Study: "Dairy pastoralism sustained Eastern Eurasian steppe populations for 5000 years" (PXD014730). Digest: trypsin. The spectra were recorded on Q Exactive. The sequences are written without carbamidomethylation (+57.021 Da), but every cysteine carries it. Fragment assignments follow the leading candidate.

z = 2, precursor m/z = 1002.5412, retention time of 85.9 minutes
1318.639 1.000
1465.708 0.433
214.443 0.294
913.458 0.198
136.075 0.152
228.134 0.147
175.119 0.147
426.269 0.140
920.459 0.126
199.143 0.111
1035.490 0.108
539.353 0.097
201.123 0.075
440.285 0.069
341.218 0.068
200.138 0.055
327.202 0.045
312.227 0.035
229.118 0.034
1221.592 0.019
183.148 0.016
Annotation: y13 at 1318.64, y14 at 1465.71, int(LN) at 228.13, y1 at 175.12, b4 at 426.27, y9 at 920.46, b2 at 199.14, y10 at 1035.49, b5 at 539.35, int(VLNI) at 440.29, int(LNI) at 341.22, int(LN-CO) at 200.14, int(VLN) at 327.20, b3 at 312.23, y12 at 1221.59
ID: VVLNIFPSVDTGVCAASVR (probable, 90%)
Modifications: only the fixed ones
Chemical formula: C88H146N24O27S
Intensity explained: 77%
Bonds covered: 9 of 18
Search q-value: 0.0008
Measured neutral mass: 2003.068 Da
Order taken from the database: S8-V9, T11-V18